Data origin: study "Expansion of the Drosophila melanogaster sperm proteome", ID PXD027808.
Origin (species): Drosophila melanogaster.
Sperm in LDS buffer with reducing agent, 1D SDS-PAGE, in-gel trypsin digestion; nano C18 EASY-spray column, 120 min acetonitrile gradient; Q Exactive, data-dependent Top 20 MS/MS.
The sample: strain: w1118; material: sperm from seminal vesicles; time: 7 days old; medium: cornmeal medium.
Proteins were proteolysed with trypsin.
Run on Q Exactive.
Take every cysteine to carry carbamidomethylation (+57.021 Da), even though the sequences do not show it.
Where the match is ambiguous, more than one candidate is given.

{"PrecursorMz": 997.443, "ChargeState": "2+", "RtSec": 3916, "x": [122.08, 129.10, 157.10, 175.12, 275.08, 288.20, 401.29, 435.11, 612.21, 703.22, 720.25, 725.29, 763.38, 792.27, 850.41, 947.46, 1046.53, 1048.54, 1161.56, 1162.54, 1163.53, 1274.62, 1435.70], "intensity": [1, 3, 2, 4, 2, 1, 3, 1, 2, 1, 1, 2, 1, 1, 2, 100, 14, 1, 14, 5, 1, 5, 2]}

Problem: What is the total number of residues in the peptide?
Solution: Peptide length = 17 residues.

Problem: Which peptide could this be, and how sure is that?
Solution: GVECNCLDVPSSCDLIR
Certainty: very strong, 99%

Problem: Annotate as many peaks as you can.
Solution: 175.12 (y1) | 288.20 (y2) | 401.29 (y3) | 763.38 (y6) | 850.41 (y7) | 947.46 (y8) | 1046.53 (y9) | 1161.56 (y10) | 1274.62 (y11) | 157.10 (b2) | 720.25 (b6) | 703.22 (b6-NH3) | 129.10 (a2) | 275.08 (int CN) | 435.11 (int CNC)

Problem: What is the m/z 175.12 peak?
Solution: m/z: 175.12 | Ion: y1 | Description: the last residue (R), charge 1+

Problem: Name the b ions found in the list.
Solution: b2 and b6.

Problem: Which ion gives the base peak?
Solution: m/z 947.46 is labelled y8, which refers to the last 8 residues (PSSCDLIR), charge 1+.